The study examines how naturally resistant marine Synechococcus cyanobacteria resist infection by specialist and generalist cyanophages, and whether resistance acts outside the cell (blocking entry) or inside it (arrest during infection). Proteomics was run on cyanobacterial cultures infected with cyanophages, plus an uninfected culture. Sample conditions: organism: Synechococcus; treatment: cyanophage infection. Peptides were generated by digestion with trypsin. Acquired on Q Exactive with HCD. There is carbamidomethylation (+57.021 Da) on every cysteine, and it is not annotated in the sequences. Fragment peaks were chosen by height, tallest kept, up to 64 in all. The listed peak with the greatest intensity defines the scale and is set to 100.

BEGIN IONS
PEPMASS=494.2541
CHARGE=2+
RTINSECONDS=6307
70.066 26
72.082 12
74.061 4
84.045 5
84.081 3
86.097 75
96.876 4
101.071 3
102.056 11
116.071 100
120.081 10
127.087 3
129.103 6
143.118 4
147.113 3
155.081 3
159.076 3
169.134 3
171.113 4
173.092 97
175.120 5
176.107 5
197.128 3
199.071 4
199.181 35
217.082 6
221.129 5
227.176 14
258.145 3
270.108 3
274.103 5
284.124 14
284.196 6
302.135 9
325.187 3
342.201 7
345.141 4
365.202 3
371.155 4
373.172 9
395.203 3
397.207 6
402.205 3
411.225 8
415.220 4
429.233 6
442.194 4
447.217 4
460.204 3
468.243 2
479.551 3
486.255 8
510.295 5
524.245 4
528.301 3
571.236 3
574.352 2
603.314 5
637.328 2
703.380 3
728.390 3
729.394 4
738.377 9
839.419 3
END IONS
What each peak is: 70.066 -> imm. P | 72.082 -> imm. V | 84.045 -> imm. E-H2O | 86.097 -> imm. L/I | 102.056 -> imm. E | 116.071 -> y1 | 143.118 -> VA-CO internal | 155.081 -> y2-H2O | 159.076 -> AS internal | 171.113 -> VA internal | 173.092 -> y2 | 199.071 -> SE-H2O internal | 199.181 -> a2 | 217.082 -> SE internal | 227.176 -> b2 | 258.145 -> SVA internal | 274.103 -> SEG internal | 284.124 -> y3-H2O | 302.135 -> y3 | 342.201 -> b3 | 345.141 -> ASEG internal | 371.155 -> y4-H2O | 373.172 -> DSVA internal | 411.225 -> b4-H2O | 415.220 -> IDSV internal | 429.233 -> b4 | 442.194 -> y5-H2O | 460.204 -> y5 | 510.295 -> b5-H2O | 528.301 -> b5
Proposed peptide: IIDSVASEGP (prob. 99%)
Molecular formula: C42H70N10O17
Error: +1.6 ppm
Bond coverage: 7 of 9
Neutral mass: 986.494 Da
Order taken from the database: A6-S7